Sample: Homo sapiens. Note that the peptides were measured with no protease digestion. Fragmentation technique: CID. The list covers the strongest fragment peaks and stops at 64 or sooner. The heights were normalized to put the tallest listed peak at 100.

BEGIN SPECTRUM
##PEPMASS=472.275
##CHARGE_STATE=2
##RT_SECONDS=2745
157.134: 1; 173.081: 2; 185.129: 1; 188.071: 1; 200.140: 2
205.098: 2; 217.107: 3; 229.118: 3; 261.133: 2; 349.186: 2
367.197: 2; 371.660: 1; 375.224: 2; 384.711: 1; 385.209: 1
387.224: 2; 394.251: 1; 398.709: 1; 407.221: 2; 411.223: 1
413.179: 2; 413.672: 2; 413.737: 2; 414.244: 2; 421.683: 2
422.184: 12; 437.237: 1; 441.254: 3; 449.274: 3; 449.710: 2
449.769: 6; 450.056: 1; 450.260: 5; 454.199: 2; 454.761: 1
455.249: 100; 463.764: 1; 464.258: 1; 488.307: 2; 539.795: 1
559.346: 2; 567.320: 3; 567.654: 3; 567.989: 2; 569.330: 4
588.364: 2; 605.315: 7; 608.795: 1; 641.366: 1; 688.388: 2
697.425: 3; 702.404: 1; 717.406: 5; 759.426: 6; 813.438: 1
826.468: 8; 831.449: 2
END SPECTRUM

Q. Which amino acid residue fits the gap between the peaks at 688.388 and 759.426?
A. They sit 71.038 apart, and that matches alanine (A) (residue mass 71.037).

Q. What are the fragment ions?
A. 375.224 is y3 +KEV, 488.307 is y4 +L, 559.346 is y5 +A, 688.388 is y6 +E, 759.426 is y7 +A, 185.129 is b2 +AL, 385.209 is b4 +AE, 569.330 is b6 +AL, 697.425 is b7 +K, 826.468 is b8 +E, 413.737 is b8++, 229.118 is y2-H2O, 367.197 is b4-H2O, 157.134 is a2, 463.764 is p-NH3++

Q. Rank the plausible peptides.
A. ALAEALKEV, probability 0.99

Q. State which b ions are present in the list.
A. b2, b4, b6, b7 and b8.

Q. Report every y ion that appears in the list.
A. y3, y4, y5, y6 and y7.

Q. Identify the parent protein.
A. Protein SHQ1 homolog (SHQ1, Q6PI26), residues 400 to 408.

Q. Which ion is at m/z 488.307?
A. The ion y4 accounts for m/z 488.307: the last 4 residues (LKEV), charge 1+.